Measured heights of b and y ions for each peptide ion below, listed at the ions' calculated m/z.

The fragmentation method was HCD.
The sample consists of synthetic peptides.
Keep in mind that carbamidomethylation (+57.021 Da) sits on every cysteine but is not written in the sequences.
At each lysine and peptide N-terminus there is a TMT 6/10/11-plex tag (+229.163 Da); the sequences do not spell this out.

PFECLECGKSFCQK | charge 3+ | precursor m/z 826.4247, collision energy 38
376.276	100	y1
474.291	33	b2
504.334	37	y2
603.334	61	b3
628.365	11	y6++
656.876	16	y7++
664.365	46	y3
736.891	40	y8++
763.365	44	b4
790.404	22	b9++
801.413	17	y9++
811.433	33	y4
833.920	12	b10++
857.955	7	y10++
876.449	22	b5
898.465	49	y5
907.455	8	b11++
937.970	19	y11++
987.470	8	b12++
1002.491	13	y12++
1005.491	31	b6
1051.499	11	b13++
1076.026	7	y13++
1165.522	10	b7
1222.543	6	b8
1312.745	7	y7
1472.775	7	y8

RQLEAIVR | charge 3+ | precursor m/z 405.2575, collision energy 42
175.119	100	y1
193.639	17	b1++
194.139	6	y3++
257.669	9	b2++
274.187	25	y2
314.211	7	b3++
378.732	52	b4++
386.271	30	b1
387.271	30	y3
414.250	22	b5++
414.751	19	y7++
458.309	41	y4
587.351	21	y5
700.435	8	y6
756.457	17	b4
827.494	8	b5
828.494	12	y7

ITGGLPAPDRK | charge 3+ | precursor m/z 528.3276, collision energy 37
266.692	62	y2++
324.206	2	y3++
343.254	31	b1
372.732	10	y4++
376.276	22	y1
408.250	2	y5++
444.302	10	b2
456.777	27	y6++
501.323	6	b3
513.319	5	y7++
532.377	9	y2
541.830	3	y8++
558.345	56	b4
570.340	21	y9++
604.353	7	b10++
620.864	80	y10++
671.429	100	b5
744.457	11	y4
768.482	4	b6
815.494	4	y5
839.519	22	b7
912.546	32	y6
1025.630	2	y7
1051.599	15	b9
1139.673	5	y9
1240.721	10	y10

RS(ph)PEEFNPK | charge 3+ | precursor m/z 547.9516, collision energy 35
193.639	5	b1++
237.168	16	y2++
277.138	22	b2++
294.189	2	y3++
376.276	24	y1
386.271	4	b1
390.186	24	b4++
454.707	35	b5++
473.328	100	y2
528.242	10	b6++
545.293	24	y7++
553.270	1	b2
585.263	24	b7++
587.371	16	y3
734.440	15	y4
863.482	7	y5
908.408	1	b5
1089.578	7	y7

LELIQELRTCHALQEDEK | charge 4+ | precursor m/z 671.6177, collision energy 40
343.254	17	b1
376.276	58	y1
472.297	24	b2
505.318	40	y2
541.634	17	b11+++
565.313	7	b12+++
585.381	46	b3
612.879	9	b8++
620.345	34	y3
663.403	11	b9++
698.465	21	b4
743.418	100	b10++
749.388	36	y4
811.948	39	b11++
826.524	7	b5
847.466	24	b12++
877.446	21	y5
904.009	7	b13++
955.566	11	b6
990.531	8	y6
993.499	3	y14++
1032.559	2	b15++
1068.650	3	b7

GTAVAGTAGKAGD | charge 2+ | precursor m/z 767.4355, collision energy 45
287.192	26	b1
388.239	60	b2
459.276	100	b3
558.345	62	b4
619.361	9	y4
629.382	29	b5
636.887	7	b10++
672.406	2	b11++
676.383	19	y5
686.403	21	b6
747.420	13	y6
787.451	16	b7
848.468	5	y7
858.488	7	b8
905.489	12	y8
915.510	7	b9
976.526	11	y9
1075.594	4	y10
1146.632	2	y11